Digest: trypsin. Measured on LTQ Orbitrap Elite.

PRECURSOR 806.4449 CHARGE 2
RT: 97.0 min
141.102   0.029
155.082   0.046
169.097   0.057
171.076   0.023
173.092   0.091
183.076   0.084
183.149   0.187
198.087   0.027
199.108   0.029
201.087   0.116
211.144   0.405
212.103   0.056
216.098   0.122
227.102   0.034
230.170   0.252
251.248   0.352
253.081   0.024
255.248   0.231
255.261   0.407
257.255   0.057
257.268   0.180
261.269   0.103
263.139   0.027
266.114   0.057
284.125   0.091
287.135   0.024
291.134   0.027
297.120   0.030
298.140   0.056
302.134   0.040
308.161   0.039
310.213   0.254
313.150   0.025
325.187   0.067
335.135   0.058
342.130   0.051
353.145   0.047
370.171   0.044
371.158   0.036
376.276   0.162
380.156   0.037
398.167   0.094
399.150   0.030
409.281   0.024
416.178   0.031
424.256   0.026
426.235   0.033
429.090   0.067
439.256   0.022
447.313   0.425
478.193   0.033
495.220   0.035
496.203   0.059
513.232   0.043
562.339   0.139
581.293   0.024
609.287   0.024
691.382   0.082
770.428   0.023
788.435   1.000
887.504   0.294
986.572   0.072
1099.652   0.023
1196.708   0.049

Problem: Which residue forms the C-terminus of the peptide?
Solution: K, lysine.

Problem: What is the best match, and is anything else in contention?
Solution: EATNPLVVPEDAK[TMT6plex] 0.99

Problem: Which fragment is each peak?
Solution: y1 at 376.276, y2 at 447.313, y3 at 562.339, y4 at 691.382, y5 at 788.435, y6 at 887.504, y7 at 986.572, y8 at 1099.652, y9 at 1196.708, b2 at 201.087, b3 at 302.134, b4 at 416.178, b5 at 513.232, y5-H2O at 770.428, b2-H2O at 183.076, b3-H2O at 284.125, b4-H2O at 398.167, b4-NH3 at 399.150, b5-H2O at 495.220, b5-NH3 at 496.203, b6-NH3 at 609.287, a2 at 173.092, PL-CO internal at 183.149, TN-H2O internal at 198.087, PE-CO internal at 199.108, PL internal at 211.144, NP internal at 212.103, TN internal at 216.098, PE internal at 227.102, ATN internal at 287.135, PLV internal at 310.213, TNP internal at 313.150, NPL internal at 325.187, PED internal at 342.130, PLVV internal at 409.281, NPLV internal at 424.256, TNPL internal at 426.235, intact tag at 230.170